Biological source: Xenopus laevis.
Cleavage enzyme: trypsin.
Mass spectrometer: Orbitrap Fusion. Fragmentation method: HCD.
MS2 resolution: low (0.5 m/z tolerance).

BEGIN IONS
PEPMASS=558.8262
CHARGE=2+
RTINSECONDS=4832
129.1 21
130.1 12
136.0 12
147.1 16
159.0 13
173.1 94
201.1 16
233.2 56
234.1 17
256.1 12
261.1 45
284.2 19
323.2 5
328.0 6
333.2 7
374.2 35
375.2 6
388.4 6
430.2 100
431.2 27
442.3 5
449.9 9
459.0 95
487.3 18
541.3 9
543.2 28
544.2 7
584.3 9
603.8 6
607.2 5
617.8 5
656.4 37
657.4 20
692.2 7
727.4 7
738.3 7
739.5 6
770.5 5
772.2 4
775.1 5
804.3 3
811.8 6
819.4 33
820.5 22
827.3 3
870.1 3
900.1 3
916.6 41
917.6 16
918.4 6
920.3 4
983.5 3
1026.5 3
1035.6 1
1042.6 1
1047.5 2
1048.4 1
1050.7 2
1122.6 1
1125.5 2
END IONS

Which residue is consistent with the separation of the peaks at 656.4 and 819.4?
A residue mass of 163.1, that of tyrosine (Y), matches the observed gap of 163.0.

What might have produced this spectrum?
1. SLPYILPWK (confident, 99%)

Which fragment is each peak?
129.1 (y1-H2O) | 136.0 (imm(Y)) | 147.1 (y1) | 159.0 (imm(W)) | 173.1 (a2) | 201.1 (b2) | 333.2 (y2) | 430.2 (y3) | 431.2 (y3 iso1) | 459.0 (y7++) | 543.2 (y4) | 544.2 (y4 iso1) | 656.4 (y5) | 657.4 (y5 iso1) | 819.4 (y6) | 820.5 (y6 iso1) | 916.6 (y7) | 917.6 (y7 iso1)